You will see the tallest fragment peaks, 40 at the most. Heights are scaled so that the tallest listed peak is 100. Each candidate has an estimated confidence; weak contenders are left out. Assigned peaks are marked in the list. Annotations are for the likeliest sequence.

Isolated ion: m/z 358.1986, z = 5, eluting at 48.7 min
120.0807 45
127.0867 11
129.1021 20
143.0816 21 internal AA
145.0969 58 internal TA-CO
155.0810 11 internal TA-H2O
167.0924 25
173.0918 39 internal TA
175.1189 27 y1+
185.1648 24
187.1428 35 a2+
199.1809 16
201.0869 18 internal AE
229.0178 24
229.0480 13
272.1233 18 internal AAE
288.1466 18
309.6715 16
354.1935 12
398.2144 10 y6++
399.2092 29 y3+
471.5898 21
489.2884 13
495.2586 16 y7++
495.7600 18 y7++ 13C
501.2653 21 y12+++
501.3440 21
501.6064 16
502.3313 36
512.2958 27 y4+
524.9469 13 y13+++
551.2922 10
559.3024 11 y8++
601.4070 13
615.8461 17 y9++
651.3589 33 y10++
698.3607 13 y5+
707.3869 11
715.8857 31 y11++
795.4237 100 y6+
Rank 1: ITAAEALKH[Carbamidomethyl]PWISHR 70% / ITAAEALK[Carbamidomethyl]HPWISHR 5% / something else 25%
The doubt is over which residue is modified.
Measured neutral mass: 1785.957 Da

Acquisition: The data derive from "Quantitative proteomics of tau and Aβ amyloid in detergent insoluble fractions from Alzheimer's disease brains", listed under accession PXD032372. The specimen is from Homo sapiens. The sample: material: frontal cortex; clinical group: Alzheimer's disease. Protease for the digest: trypsin. The peptide ions were fragmented by HCD; the mass spectrometer was Orbitrap Eclipse.